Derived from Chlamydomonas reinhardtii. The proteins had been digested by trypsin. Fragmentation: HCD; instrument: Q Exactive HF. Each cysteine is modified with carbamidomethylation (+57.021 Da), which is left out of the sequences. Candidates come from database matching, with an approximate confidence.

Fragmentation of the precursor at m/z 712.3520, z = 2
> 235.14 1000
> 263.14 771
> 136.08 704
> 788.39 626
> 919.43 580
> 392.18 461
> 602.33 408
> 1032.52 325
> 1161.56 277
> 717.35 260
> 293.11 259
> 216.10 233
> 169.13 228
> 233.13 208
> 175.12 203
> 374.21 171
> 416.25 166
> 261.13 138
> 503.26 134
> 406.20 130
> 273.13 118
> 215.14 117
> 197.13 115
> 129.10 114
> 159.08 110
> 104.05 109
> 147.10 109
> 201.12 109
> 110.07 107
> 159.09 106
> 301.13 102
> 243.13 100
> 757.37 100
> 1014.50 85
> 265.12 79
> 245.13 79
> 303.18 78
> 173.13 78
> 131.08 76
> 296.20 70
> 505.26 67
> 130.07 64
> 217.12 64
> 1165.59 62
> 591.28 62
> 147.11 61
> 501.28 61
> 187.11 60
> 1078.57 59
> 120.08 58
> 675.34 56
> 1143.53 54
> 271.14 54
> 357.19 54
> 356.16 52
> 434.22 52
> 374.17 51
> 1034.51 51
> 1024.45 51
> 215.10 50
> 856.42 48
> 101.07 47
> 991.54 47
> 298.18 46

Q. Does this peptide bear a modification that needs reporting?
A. No reportable modification.

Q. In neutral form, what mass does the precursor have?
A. 1422.689 Da, obtained as 2 × (m/z − 1.00728).

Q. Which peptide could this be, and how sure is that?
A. VYELMADVEAQR (prob. 0.99)

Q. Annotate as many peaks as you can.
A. 101.07 = Imm-Q, 104.05 = Imm-M, 136.08 = Imm-Y, 175.12 = y1, 187.11 = DV-CO internal, 215.10 = DV internal, 215.14 = EL-CO internal, 235.14 = a2, 243.13 = EL internal, 245.13 = b2-H2O, 263.14 = b2, 265.12 = YE-CO internal, 293.11 = YE internal, 303.18 = y2, 357.19 = y3-NH3, 374.17 = b3-H2O, 374.21 = y3, 392.18 = b3, 406.20 = YEL internal, 503.26 = y4, 505.26 = b4, 602.33 = y5, 717.35 = y6, 788.39 = y7, 919.43 = y8, 1014.50 = y9-H2O, 1032.52 = y9, 1143.53 = y10-H2O, 1161.56 = y10